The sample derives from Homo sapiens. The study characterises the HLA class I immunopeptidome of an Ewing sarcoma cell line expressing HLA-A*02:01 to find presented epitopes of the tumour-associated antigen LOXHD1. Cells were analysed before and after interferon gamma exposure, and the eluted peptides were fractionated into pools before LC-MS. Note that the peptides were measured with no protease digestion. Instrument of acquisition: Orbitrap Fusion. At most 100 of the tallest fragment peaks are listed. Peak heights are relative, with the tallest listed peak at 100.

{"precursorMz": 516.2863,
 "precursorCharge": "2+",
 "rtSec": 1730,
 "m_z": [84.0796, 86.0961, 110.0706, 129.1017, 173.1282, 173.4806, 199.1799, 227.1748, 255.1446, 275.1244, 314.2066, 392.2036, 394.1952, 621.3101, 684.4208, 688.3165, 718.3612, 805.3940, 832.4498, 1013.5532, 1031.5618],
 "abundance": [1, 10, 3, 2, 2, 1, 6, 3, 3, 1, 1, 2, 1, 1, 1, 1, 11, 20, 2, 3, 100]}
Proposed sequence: LLSPTQHHV
Assignment confidence: high
PTMs: none
Mass error: +2.0 ppm
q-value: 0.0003
Protein match: Nuclear pore complex protein Nup88 (NUP88, Q99567)
Position in protein: 115-123
Protein's organism: Homo sapiens
Neutral mass: 1030.558 Da
Marked peaks: 86.0961 imm(L/I) | 110.0706 imm(H) | 199.1799 a(2) | 227.1748 b(2) | 255.1446 y(2) | 314.2066 b(3) | 392.2036 y(3) | 394.1952 y(7)-H2O++ | 621.3101 y(5) | 718.3612 y(6) | 805.3940 y(7) | 1031.5618 precursor